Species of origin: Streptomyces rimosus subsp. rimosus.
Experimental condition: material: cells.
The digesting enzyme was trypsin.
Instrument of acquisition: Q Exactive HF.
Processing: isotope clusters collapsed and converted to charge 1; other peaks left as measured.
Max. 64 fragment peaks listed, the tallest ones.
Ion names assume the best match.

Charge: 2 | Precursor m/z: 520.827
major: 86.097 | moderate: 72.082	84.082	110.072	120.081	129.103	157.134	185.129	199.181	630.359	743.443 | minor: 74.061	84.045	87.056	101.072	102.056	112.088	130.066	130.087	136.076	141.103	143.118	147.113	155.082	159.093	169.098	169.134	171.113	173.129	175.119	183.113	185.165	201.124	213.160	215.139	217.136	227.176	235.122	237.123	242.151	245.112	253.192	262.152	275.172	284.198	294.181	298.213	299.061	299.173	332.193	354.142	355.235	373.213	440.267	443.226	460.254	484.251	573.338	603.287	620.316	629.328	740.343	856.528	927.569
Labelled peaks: y1 +K at 147.113, y3 +GA at 275.172, y4 +G at 332.193, y5 +Q at 460.254, y6 +L at 573.338, y7 +G at 630.359, y8 +I at 743.443, y9 +I at 856.528, y10 +A at 927.569, b2 +LA at 185.129, b3 +I at 298.213, y1-H2O at 129.103, y1-NH3 at 130.087, y2-NH3 at 201.124, y5-NH3 at 443.226, a2 at 157.134, internal IG-CO at 143.118, internal IG at 171.113, internal II-CO at 199.181, internal II at 227.176, internal LQ at 242.151, internal IIG at 284.198, internal GLQ at 299.173, internal AIIG at 355.235, Q-NH3 immonium at 84.045, K-NH3 immonium at 84.082, L/I immonium at 86.097, Q immonium at 101.072
Possible identities:
1) LAIIGLQGGAK (99%)
Modifications: none
Matched intensity: 71%
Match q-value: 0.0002
From protein: Phthiocerol synthesis polyketide synthase type I PpsC (ppsC1, A0ABY3Z7M3)
Observed mass: 1039.639 Da